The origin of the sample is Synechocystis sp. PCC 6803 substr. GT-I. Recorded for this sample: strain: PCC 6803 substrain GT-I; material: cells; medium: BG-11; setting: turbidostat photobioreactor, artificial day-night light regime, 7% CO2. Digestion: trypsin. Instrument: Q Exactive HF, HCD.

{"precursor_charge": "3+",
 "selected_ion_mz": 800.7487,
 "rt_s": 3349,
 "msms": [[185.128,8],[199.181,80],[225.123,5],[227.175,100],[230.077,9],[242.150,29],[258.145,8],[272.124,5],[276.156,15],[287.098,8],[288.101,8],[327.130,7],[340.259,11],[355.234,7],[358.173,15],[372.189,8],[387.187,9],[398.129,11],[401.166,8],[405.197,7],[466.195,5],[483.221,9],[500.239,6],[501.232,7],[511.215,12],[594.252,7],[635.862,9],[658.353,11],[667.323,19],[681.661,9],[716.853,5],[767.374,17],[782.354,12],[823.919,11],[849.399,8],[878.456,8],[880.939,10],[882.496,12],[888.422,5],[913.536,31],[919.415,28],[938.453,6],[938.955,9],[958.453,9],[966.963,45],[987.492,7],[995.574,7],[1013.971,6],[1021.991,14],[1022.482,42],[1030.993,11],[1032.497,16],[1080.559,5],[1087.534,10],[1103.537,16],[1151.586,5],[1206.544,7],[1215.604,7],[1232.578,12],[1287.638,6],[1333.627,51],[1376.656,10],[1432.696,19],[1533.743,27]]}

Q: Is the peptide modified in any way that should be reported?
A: Yes. The peptide carries the following: deamidation on N6.

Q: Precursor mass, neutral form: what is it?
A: First m/z − 1.00728, then × 3: 2399.224 Da.

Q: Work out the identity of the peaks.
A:
- int AI, 185.128
- a2+, 199.181
- b2+, 227.175
- int N[Deamidated]N, 230.077
- int IQ, 242.150
- y2-H2O+, 258.145
- y2+, 276.156
- int GN[Deamidated]N, 287.098
- b3+, 340.259
- int LIQ, 355.234
- y3-H2O+, 387.187
- y3+, 405.197
- y5+, 667.323
- y12++, 716.853
- y13++, 767.374
- y6+, 782.354
- y14++, 823.919
- y15++, 880.939
- y7+, 919.415
- y16++, 938.453
- y16++ 13C, 938.955
- y17-NH3++, 958.453
- y17++, 966.963
- y18-H2O++, 1021.991
- y18-NH3++, 1022.482
- y18++, 1030.993
- y8+, 1032.497
- y19++, 1087.534
- y9+, 1103.537
- y10+, 1232.578
- y11+, 1333.627
- y12+, 1432.696
- y13+, 1533.743

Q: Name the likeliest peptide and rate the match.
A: {"LLIQGN[Deamidated]NITVTEAIHDYVEEK": "good", "LLIQGNN[Deamidated]ITVTEAIHDYVEEK": "speculative"}
Same sequence; the site is what is uncertain.

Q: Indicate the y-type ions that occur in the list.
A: y2, y3, y5, y6, y7, y8, y9, y10, y11, y12, y13, y14, y15, y16, y17, y18 and y19.